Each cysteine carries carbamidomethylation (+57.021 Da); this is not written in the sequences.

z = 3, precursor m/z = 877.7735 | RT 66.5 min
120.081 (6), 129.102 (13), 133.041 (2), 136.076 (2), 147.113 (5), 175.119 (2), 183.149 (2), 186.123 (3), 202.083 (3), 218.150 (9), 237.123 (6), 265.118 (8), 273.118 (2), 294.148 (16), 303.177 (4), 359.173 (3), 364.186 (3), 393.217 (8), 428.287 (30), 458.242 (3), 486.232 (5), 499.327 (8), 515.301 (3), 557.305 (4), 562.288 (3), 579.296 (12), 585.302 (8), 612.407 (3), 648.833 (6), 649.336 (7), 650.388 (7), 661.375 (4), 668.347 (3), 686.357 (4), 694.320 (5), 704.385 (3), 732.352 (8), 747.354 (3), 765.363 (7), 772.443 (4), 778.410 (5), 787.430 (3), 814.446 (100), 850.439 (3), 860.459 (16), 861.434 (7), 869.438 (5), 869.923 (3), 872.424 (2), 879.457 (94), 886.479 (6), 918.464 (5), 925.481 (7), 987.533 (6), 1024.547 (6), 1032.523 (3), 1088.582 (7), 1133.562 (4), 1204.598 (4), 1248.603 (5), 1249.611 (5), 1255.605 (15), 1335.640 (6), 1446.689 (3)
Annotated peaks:
| m/z | ion |
|---|---|
| 147.113 | y1+ +K |
| 218.150 | y2+ +A |
| 428.287 | y4+ +PI |
| 499.327 | y5+ +A |
| 612.407 | y6+ +L |
| 772.443 | y7+ +C |
| 886.479 | y8+ +N |
| 987.533 | y9+ +T |
| 1088.582 | y10+ +T |
| 1248.603 | y11+ +C |
| 1335.640 | y12+ +S |
| 265.118 | b2+ +TY |
| 364.186 | b3+ +V |
| 778.410 | b7+ |
| 925.481 | b8+ +F |
| 1024.547 | b9+ +V |
| 648.833 | b12++ +SNA |
| 129.102 | y1-H2O+ |
| 237.123 | a2+ |
| 273.118 | int(SNA) |
| 120.081 | imm F |
| 136.076 | imm Y |
| 649.336 | b12++ isotope |
| 1249.611 | y11+ isotope |
Putative peptide: TYVKGTQFVSNASCTTNCLAPIAK (high, 90%)
Mods: only the fixed ones; Calculated monoisotopic mass: 2630.2833 Da; Error: +5.9 ppm; Share of listed intensity explained: 30%; Bonds covered: 16 of 23; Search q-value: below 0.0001; Neutral mass: 2630.299 Da

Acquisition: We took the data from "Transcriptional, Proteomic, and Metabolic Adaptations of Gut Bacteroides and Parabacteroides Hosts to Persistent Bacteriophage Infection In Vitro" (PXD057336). Digestion enzyme: trypsin. Instrument: Orbitrap Exploris 480, HCD.